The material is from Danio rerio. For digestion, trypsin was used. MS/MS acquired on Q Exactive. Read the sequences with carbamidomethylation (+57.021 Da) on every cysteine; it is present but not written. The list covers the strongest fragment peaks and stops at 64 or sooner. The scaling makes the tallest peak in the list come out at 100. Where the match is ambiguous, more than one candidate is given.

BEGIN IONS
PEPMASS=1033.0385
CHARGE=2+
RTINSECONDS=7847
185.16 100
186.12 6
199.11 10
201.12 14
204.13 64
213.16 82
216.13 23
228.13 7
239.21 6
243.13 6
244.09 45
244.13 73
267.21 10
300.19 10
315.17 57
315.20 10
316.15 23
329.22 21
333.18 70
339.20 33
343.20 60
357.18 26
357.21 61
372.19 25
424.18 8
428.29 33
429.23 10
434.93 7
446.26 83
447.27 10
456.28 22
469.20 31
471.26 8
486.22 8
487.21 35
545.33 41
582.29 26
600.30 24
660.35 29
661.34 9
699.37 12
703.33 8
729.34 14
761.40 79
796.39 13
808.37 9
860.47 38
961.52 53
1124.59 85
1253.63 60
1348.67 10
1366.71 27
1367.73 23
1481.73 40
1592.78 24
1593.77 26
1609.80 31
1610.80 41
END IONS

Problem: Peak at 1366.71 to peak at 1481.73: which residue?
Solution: gap=115.02; residue=aspartate (D); residue mass=115.03

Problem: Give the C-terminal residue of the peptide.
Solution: K, lysine.

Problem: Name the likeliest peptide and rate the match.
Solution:
  VISGVQDLEYTVTDVIEGK, 99%

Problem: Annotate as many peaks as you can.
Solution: y2 204.13, y3 333.18, y4 446.26, y5 545.33, y6 660.35, y7 761.40, y8 860.47, y9 961.52, y10 1124.59, y11 1253.63, y12 1366.71, y13 1481.73, y14 1609.80, b2 213.16, b3 300.19, b4 357.21, b5 456.28, b7 699.37, y2-H2O 186.12, y3-H2O 315.17, y3-NH3 316.15, y4-NH3 429.23, y14-H2O++ 796.39, b4-H2O 339.20, a2 185.16, a4 329.22, a5 428.29, internal IS 201.12, internal VQ 228.13, internal LE 243.13, internal QD 244.09, internal SGV 244.13, internal QDL 357.18, internal SGVQ 372.19, internal QDLE 486.22, y14 iso1 1610.80

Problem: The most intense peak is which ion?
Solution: At m/z 185.16: a2, corresponding to the first 2 residues (VI), charge 1+, minus CO.